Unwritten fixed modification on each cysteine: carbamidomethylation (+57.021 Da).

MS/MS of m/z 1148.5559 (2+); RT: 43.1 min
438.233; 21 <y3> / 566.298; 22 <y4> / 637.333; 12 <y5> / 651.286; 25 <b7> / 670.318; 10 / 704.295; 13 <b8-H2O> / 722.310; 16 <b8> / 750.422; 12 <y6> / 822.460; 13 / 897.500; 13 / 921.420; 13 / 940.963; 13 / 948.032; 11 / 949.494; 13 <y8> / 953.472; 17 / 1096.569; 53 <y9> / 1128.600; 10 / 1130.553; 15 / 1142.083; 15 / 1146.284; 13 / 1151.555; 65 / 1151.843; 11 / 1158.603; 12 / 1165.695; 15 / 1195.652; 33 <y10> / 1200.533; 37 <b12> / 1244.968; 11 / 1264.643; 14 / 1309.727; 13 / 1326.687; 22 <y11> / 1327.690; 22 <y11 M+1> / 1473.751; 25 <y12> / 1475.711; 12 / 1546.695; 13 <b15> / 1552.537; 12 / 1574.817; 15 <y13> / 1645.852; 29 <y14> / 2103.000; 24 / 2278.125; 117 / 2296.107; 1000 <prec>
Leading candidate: GGYGSTQATFMVFQALAQYQK - high, 99%
Molecular formula: C104H154N26O31S; Precursor error: -0.9 ppm; Cleavages seen: 11 of 20; Measured neutral mass: 2295.097 Da

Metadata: Organism(s): Homo sapiens. The proteins were cleaved with trypsin. The mass spectrometer used for acquisition was maXis.